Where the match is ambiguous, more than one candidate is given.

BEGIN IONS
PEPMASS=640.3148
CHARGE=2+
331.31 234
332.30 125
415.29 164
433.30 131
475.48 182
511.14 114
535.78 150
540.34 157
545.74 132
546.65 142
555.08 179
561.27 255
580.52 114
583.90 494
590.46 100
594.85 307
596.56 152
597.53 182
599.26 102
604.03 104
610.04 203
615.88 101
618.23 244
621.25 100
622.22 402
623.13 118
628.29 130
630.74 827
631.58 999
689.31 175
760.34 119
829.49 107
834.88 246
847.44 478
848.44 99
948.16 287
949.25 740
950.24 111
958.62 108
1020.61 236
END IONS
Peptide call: [Acetyl]-ASMTSAKDDLAK [confident]
Modifications: acetylation on the N-terminus
Chemical formula: C52H90N14O21S
Calculated monoisotopic mass: 1278.6126 Da
Precursor error: +1.9 ppm
Backbone bonds with an ion: 7 of 11
Neutral mass: 1278.615 Da
Residues whose order the peaks leave open: M3-T4, L10-K12
Ions assigned: precursor-H2O++ 631.58 | b(9)+ 949.25 | y(11)++ 583.90 | y(8)+ 847.44 | y(5)+ 561.27 | y(3)+ 331.31 | y(6)+ 689.31 | b(4)-H2O+ or y(8)-H2O++ 415.29 | y(10)++ 540.34 | b(4)+ 433.30 | y(7)+ 760.34 | b(9)+ isotope 950.24 | y(8)-H2O+ 829.49 | y(8)+ isotope 848.44

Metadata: The sample material stems from Serendipita vermifera MAFF 305830. Sample details: method: 2D LC-MS/MS, LTQ Orbitrap. The digest was prepared with trypsin. Low-resolution MS/MS; allow 0.5 m/z on fragment masses.